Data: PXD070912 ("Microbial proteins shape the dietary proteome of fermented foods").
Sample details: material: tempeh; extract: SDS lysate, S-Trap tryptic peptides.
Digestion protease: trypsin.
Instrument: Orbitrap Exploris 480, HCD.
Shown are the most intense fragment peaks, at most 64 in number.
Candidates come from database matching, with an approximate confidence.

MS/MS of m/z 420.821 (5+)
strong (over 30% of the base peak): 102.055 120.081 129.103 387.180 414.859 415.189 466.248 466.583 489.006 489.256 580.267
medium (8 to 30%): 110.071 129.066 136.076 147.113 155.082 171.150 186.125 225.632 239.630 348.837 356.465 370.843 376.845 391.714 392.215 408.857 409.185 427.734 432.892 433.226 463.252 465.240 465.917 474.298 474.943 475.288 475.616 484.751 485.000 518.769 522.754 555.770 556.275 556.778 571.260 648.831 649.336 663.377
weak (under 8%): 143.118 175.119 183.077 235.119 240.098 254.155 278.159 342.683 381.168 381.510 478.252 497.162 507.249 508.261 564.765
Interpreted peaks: y1 +R (175.119); y4^2 +SHR (278.159); y5^2 +E (342.683); y6^2 +V (392.215); y7^2 +A (427.734); y8^2 +A (463.252); y11^2 +QDQ (648.831); y11^3 (432.892); y9-17^2 (518.769); E immonium (102.055); H immonium (110.071); F immonium (120.081); y11^3+i (433.226)
Leading candidate: FGVSRKEQDQAAVESHRR
How sure: highly likely, 90%
Elemental formula: C87H142N32O29; Calculated mass: 2099.0620 Da; Explained intensity: 23%; Cleavages seen: 7 of 17; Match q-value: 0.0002; Neutral mass: 2099.069 Da